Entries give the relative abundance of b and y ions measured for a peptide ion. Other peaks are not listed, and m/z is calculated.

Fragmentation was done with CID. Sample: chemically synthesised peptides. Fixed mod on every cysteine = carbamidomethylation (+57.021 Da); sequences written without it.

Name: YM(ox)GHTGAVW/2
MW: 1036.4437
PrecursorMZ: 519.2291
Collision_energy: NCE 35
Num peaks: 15
205.097 39 y1+
304.166 10 y2+
311.106 2 b2+
332.131 2 b6++
368.127 3 b3+
417.184 11 b8++
432.224 2 y4+
505.186 4 b4+
533.272 1 y5+
606.234 4 b5+
663.255 1 b6+
670.331 4 y6+
727.352 11 y7+
734.293 15 b7+
833.361 100 b8+

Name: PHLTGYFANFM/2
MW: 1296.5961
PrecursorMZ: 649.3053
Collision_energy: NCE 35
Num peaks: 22
235.119 10 b2+
297.127 28 y2+
348.203 5 b3+
408.706 2 b7++
411.170 9 y3+
444.224 2 b8++
449.251 6 b4+
482.207 12 y4+
501.246 49 b9++
506.272 15 b5+
574.780 100 b10++
600.779 3 y10++
629.275 45 y5+
669.336 65 b6+
792.339 3 y6+
816.404 41 b7+
849.360 6 y7+
887.441 42 b8+
950.408 8 y8+
1001.484 76 b9+
1063.492 3 y9+
1148.552 16 b10+

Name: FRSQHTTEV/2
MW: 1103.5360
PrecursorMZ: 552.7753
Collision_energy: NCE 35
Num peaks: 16
247.129 3 y2+
304.177 2 b2+
328.667 1 b5++
348.177 4 y3+
357.674 2 y6++
379.191 6 b6++
429.714 10 b7++
449.224 4 y4+
494.236 100 b8++
519.267 8 b4+
586.283 4 y5+
656.326 21 b5+
714.342 2 y6+
757.374 12 b6+
801.374 2 y7+
858.422 6 b7+

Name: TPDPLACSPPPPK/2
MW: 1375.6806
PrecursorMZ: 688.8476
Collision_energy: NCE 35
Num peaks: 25
199.108 3 b2+
244.166 5 y2+
314.135 26 b3+
341.218 20 y3+
391.697 1 y7++
411.187 2 b4+
438.271 20 y4+
483.758 3 y9++
524.271 12 b5+
532.284 80 y10++
535.324 39 y5+
589.797 42 y11++
595.309 16 b6+
622.356 25 y6+
638.324 38 y12++
755.339 9 b7+
782.387 62 y7+
842.371 17 b8+
853.424 63 y8+
939.424 6 b9+
966.508 15 y9+
1036.477 9 b10+
1063.560 100 y10+
1133.530 5 b11+
1178.587 25 y11+

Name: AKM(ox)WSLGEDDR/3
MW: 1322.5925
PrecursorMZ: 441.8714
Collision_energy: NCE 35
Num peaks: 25
175.119 4 y1+
200.139 3 b2+
267.611 2 y4++
290.146 9 y2+
296.122 32 y5++
310.647 8 b5++
347.175 2 b3+
352.664 56 y6++
367.189 38 b6++
396.180 18 y7++
405.173 34 y3+
460.221 7 b8++
489.220 7 y8++
517.734 6 b9++
533.254 20 b4+
534.215 26 y4+
562.737 12 y9++
575.248 6 b10++
591.237 100 y5+
620.286 13 b5+
626.785 4 y10++
704.321 11 y6+
733.370 17 b6+
790.392 2 b7+
791.353 2 y7+

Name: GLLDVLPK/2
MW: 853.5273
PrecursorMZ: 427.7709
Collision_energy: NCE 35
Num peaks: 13
147.113 2 y1+
171.113 25 b2+
244.166 25 y2+
284.197 11 b3+
342.718 19 y6++
357.250 12 y3+
399.224 9 b4+
456.318 5 y4+
498.292 9 b5+
571.345 37 y5+
611.376 92 b6+
684.429 100 y6+
708.429 2 b7+

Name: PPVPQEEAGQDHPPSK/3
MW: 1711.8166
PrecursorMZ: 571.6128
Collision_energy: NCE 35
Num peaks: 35
195.113 2 b2+
234.145 1 y2+
283.158 10 y5++
294.181 14 b3+
331.198 8 y3+
340.672 1 y6++
391.234 1 b4+
404.701 1 y7++
428.250 69 y4+
433.212 9 y8++
468.730 32 y9++
519.293 9 b5+
533.252 8 y10++
565.309 22 y5+
597.773 2 y11++
643.294 66 b12++
648.335 15 b6+
661.802 4 y12++
680.336 11 y6+
691.820 6 b13++
710.329 100 y13++
740.347 2 b14++
759.863 18 y14++
777.378 28 b7+
783.863 39 b15++
808.395 32 y7+
848.415 13 b8+
865.416 14 y8+
905.436 3 b9+
936.453 8 y9+
1033.495 3 b10+
1065.496 2 y10+
1148.522 18 b11+
1194.539 2 y11+
1285.581 2 b12+

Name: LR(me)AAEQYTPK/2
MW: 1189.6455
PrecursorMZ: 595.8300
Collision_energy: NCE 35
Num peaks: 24
244.166 50 y2+
278.166 2 b5++
284.208 3 b2+
342.195 2 b6++
345.213 8 y3+
355.245 20 b3+
418.711 1 y7++
423.727 5 b7++
426.282 8 b4+
454.230 2 y8++
474.251 8 b8++
508.277 4 y4+
522.777 9 b9++
539.288 11 y9++
555.325 25 b5+
636.335 9 y5+
683.383 11 b6+
765.378 5 y6+
836.415 15 y7+
846.447 17 b7+
907.452 10 y8+
947.495 100 b8+
1044.547 1 b9+
1077.569 1 y9+

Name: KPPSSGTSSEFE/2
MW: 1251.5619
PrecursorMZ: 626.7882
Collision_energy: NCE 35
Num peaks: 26
226.155 4 b2+
277.650 5 b6++
295.129 44 y2+
323.208 2 b3+
328.174 2 b7++
371.690 2 b8++
410.240 7 b4+
415.206 2 b9++
424.171 3 y3+
479.727 14 b10++
497.272 9 b5+
511.203 5 y4+
553.262 37 b11++
554.293 7 b6+
598.235 27 y5+
655.341 12 b7+
699.283 3 y6+
742.373 14 b8+
756.305 7 y7+
829.405 15 b9+
843.337 9 y8+
930.369 3 y9+
958.448 100 b10+
1027.422 12 y10+
1105.516 43 b11+
1124.474 1 y11+

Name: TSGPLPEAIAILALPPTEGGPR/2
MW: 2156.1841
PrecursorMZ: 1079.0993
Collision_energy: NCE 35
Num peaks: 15
713.358 2 y7+
810.410 100 y8+
866.462 2 b9+
923.495 15 y9+
937.499 2 b10+
994.532 12 y10+
1050.583 6 b11+
1107.616 10 y11+
1163.667 5 b12+
1220.700 4 y12+
1234.704 7 b13+
1291.737 6 y13+
1347.788 28 b14+
1404.821 2 y14+
1701.953 2 y17+